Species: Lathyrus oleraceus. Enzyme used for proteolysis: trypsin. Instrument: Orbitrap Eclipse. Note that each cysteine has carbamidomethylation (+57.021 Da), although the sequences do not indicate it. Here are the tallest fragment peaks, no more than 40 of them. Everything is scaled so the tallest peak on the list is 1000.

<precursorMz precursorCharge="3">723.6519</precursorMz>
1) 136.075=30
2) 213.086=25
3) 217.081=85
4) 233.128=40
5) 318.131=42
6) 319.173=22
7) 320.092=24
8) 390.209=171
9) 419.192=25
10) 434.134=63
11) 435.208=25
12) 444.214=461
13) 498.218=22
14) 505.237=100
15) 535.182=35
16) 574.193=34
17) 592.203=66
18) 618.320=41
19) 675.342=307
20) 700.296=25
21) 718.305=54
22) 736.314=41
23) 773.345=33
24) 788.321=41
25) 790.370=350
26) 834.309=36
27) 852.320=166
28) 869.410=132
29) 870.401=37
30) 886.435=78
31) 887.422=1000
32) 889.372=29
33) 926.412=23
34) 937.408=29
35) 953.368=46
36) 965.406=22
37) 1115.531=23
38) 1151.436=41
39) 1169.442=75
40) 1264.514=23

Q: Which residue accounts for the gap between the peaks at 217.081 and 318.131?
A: Subtraction gives 101.050, which matches the residue mass of threonine (T) (101.048).

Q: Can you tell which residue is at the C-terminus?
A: Arginine, R.

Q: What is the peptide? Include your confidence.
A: TDTPYGTGGGM(+15.99)DLPN(+0.98)GLDASGR
Reliability: confident, 99%

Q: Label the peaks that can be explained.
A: 136.08 -> immonium Y | 213.09 -> PN(+0.98) internal | 217.08 -> b2 | 318.13 -> b3 | 319.17 -> y3 | 320.09 -> GM(+15.99)D internal | 390.21 -> y4 | 419.19 -> TPYG internal | 435.21 -> y9-H2O^2 | 444.21 -> y9^2 | 498.22 -> PN(+0.98)GLD internal | 505.24 -> y5 | 618.32 -> y6 | 675.34 -> y7 | 718.31 -> b7-H2O | 736.31 -> b7 | 773.35 -> y8-NH3 | 790.37 -> y8 | 869.41 -> y9-H2O | 870.40 -> y9-NH3 | 887.42 -> y9 | 889.37 -> b10-H2O | 926.41 -> y19^2 | 1115.53 -> y11 | 1151.44 -> b12-H2O | 1169.44 -> b12 | 1264.51 -> b13-H2O